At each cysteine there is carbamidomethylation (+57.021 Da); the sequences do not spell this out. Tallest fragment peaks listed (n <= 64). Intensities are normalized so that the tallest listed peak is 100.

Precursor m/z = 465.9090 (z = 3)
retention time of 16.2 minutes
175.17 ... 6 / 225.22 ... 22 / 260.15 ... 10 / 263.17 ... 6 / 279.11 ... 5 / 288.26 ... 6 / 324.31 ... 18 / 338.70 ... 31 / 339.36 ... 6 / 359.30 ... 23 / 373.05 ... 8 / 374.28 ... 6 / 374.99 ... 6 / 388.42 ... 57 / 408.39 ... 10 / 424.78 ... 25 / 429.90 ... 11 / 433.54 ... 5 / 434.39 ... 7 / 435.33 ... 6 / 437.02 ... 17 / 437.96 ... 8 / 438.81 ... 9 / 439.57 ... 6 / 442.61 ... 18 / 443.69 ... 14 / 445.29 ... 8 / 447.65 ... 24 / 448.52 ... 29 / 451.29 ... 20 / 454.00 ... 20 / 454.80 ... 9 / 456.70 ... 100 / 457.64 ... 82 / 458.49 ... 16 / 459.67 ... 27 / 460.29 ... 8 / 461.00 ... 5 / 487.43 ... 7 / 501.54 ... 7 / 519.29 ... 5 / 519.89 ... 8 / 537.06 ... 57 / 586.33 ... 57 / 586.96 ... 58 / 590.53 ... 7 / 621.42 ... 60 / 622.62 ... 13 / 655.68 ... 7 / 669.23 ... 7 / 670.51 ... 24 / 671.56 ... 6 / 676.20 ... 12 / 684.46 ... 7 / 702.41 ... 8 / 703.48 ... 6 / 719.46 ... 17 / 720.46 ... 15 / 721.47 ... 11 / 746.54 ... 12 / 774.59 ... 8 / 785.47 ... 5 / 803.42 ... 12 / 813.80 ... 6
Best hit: SHVASGHVYVPSR
Est. probability: 99%
Chemical formula: C61H94N20O18 | Calculated monoisotopic mass: 1394.7055 Da | Precursor error: -0.2 ppm | Matched intensity: 33% | Backbone bonds with an ion: 8 of 12 | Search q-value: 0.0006 | Neutral mass: 1394.705 Da
Ion assignments:
175.17	y1
225.22	b2
324.31	b3
338.70	b7^2+
359.30	y3
388.42	b8^2+
437.02	y12^3+
501.54	y9^2+
519.29	b10^2+
537.06	y10^2+
586.33	y11^2+
621.42	y5
622.62	y5 isotope

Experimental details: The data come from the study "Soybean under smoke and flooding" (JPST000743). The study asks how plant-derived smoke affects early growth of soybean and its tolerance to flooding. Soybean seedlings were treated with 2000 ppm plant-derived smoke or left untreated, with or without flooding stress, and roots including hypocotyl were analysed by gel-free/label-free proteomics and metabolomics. The protease used was trypsin. Instrument = LTQ Orbitrap. Fragment tolerance: 0.5 m/z.